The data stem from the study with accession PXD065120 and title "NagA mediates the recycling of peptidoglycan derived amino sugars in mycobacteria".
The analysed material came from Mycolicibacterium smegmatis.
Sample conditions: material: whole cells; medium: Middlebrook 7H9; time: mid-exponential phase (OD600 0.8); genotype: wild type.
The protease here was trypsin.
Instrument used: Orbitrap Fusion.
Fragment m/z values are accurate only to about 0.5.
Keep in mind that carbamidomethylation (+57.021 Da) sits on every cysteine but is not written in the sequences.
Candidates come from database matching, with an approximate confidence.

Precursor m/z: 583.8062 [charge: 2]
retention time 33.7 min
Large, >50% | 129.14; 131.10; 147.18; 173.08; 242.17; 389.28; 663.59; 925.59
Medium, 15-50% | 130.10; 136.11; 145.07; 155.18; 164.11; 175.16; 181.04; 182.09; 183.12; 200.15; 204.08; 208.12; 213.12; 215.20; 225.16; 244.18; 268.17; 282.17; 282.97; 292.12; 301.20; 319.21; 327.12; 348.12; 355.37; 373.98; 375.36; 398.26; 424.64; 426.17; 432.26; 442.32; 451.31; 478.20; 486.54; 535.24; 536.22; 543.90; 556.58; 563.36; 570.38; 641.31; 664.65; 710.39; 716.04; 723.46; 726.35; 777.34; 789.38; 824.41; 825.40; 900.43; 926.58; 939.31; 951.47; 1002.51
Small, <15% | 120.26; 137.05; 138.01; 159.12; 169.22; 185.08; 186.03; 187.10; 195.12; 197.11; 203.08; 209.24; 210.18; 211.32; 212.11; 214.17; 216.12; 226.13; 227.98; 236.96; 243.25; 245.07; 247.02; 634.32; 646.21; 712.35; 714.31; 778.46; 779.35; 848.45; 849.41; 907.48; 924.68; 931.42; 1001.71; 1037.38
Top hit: LQTTYQIDGK - 0.99
PTMs: none; Monoisotopic mass: 1165.5979 Da; Share of listed intensity explained: 24%; Bonds covered: 7 of 9; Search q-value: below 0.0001; Precursor neutral mass: 1165.598 Da; Order taken from the database: L1-Q2, Y5-Q6
What each peak is: [(129.14, "y1-H2O"), (136.11, "imm Y"), (147.18, "y1"), (204.08, "y2"), (225.16, "b2-NH3"), (242.17, "b2"), (301.20, "y3-H2O"), (319.21, "y3"), (432.26, "y4"), (723.46, "y6"), (824.41, "y7"), (848.45, "b7"), (907.48, "y8-H2O"), (925.59, "y8"), (926.58, "y8 isotope"), (1002.51, "b9-H2O")]